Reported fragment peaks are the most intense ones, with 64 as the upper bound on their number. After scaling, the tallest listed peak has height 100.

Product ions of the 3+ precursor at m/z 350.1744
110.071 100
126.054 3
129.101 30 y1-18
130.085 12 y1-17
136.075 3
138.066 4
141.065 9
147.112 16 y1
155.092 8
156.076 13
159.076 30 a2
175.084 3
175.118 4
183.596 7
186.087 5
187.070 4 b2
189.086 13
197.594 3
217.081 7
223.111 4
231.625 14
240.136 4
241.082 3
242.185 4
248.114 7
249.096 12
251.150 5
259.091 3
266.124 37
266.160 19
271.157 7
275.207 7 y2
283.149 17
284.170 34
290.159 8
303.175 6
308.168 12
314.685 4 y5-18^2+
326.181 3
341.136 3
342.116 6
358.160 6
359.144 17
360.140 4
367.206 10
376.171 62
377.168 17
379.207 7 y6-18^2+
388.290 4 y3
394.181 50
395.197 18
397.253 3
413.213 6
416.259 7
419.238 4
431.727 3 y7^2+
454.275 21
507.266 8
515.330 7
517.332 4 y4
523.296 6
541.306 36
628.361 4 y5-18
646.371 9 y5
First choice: DASEEELKK
Match confidence: 90%
Other contenders: none in contention
Mods: none
Mass error: -6.7 ppm
Bond coverage: 6 of 8
Protein match: DnaJ homolog subfamily C member 21 (DNAJC21, Q5F1R6)
Protein positions: 13-21
Species: Homo sapiens

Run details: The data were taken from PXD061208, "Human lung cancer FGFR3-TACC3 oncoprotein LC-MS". Organism: Homo sapiens. Recorded for this sample: strain: A549; material: cell lysate immunoprecipitate; extract: anti-FLAG immunoprecipitation. Digestion enzyme: trypsin. The instrument was Orbitrap Exploris 480, and the fragmentation method was HCD.